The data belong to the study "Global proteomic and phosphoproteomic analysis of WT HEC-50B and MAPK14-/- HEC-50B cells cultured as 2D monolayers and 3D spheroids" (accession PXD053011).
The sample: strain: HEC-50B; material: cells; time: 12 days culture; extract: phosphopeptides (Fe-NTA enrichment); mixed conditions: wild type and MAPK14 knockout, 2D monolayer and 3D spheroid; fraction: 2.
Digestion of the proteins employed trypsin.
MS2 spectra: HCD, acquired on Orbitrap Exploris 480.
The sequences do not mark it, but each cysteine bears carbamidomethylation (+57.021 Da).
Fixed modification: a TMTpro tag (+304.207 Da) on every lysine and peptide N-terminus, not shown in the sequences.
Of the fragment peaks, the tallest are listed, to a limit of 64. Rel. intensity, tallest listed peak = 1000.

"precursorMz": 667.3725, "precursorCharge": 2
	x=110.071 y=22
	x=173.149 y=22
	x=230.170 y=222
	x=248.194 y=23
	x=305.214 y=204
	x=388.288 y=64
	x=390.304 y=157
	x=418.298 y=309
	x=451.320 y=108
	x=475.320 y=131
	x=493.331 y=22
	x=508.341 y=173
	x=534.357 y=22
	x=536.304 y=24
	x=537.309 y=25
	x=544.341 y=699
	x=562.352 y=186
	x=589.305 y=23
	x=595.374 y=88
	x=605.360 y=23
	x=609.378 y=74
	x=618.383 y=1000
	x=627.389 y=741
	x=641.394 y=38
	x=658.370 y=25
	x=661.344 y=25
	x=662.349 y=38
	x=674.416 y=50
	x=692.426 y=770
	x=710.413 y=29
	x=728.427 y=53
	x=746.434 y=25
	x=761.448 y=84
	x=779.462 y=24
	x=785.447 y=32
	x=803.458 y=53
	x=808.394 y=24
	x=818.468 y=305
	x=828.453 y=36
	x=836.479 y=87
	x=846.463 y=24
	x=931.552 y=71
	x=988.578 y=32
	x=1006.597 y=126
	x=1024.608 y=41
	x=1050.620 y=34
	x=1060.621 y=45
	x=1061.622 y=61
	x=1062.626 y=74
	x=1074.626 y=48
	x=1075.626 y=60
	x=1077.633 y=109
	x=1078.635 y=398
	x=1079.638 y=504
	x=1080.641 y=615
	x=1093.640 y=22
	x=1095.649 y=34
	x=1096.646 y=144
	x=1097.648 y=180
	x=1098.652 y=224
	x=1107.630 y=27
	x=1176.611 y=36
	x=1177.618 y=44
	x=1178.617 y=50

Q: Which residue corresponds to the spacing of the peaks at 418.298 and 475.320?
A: The interval measures 57.022 and matches glycine (G), residue mass 57.021.

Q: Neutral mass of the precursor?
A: Computed: 1332.730 Da. Method: (m/z − 1.00728) × 2.

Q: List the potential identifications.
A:
1. LGS[Phospho]PSGK: 99%

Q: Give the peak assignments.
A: tag ion (305.214) | a1 (390.304) | b1 (418.298) | y1 (451.320) | b2 (475.320) | y2 (508.341) | b3-H3PO4 (544.341) | y3 (595.374) | precursor-H3PO4(2+) (618.383) | b4-H3PO4 (641.394) | precursor-H2O(2+) (658.370) | y4-H2O (674.416) | y4 (692.426) | b5-H3PO4 (728.427) | y5-H3PO4 (761.448) | b6-H3PO4 (785.447) | b5-H2O (808.394) | y6-H3PO4 (818.468)

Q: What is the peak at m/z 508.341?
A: At m/z 508.341 the ion is y2, which denotes the last 2 residues (GK), charge 1+.